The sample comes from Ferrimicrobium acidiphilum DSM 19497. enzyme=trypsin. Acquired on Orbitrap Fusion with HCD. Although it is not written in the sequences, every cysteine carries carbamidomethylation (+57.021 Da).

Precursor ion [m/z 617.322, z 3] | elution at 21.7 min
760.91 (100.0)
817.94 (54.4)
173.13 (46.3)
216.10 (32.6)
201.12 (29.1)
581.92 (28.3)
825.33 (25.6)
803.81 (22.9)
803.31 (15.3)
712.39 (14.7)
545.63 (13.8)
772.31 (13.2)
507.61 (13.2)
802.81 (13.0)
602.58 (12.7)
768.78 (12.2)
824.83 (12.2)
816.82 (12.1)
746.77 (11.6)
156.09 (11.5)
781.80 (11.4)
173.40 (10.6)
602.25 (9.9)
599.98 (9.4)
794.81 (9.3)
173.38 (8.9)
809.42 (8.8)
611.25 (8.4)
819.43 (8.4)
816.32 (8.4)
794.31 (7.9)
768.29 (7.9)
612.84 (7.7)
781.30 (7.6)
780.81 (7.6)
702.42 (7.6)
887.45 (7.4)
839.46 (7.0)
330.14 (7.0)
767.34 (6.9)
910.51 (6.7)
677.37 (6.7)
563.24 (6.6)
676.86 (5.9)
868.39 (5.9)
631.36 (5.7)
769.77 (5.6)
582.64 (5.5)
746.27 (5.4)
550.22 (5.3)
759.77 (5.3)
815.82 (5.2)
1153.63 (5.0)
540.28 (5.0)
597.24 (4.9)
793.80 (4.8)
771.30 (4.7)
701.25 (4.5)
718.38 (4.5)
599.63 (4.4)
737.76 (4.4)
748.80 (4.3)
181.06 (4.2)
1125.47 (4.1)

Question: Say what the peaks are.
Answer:
- y(6), 702.42
- y(7), 839.46
- y(8), 910.51
- y(10), 1153.63
- y(11)++, 612.84
- y(12)++, 676.86
- y(13)++, 712.39
- y(14)++, 760.91
- y(14)+++, 507.61
- y(15)++, 817.94
- y(15)+++, 545.63
- b(2), 216.10
- b(3), 330.14
- y(15)-NH3++, 809.42

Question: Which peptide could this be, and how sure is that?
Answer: SQNPAQADKAHAEITLR (99%)